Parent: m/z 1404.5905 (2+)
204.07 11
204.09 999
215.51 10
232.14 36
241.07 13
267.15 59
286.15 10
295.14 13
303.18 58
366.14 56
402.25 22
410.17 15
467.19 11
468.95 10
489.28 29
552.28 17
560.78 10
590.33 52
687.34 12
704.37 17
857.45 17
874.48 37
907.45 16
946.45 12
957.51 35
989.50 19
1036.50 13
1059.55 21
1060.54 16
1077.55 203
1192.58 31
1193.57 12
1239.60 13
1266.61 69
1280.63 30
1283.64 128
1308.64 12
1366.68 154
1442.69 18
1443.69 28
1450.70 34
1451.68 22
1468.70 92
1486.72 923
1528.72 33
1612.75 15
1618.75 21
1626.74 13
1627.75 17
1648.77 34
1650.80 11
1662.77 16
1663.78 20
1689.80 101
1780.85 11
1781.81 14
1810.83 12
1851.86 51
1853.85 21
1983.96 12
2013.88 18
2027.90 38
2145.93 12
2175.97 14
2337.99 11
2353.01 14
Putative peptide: FFDGLNTSVAGR with an N-glycan of about 1525 Da, composition not settled - fairly confident, 90%
Peaks accounted for: HexNAc 204.09 | Y1 1486.72 | Y0 1283.64 | Y2 1689.80 | a2 267.15 | y3 303.18 | HexHexNAc 366.14 | y6 590.33 | Y3 1851.86 | y9 874.48 | y2 232.14 | y5 489.28 | y4 402.25 | y10 989.50 | Y4 2013.88 | y9-NH3 857.45 | y7 704.37 | b3 410.17 | Y5 2175.97 | b2 295.14 | y7-NH3 687.34 | b4 467.19 | y3-NH3 286.15

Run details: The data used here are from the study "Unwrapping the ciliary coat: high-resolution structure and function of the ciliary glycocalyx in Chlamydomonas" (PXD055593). Taxonomy: Chlamydomonas reinhardtii. The sample: strain: M32; genotype: wild type; material: isolated cilia. The enzyme used for digestion was trypsin. The instrument was Q Exactive HF, and the fragmentation method was HCD.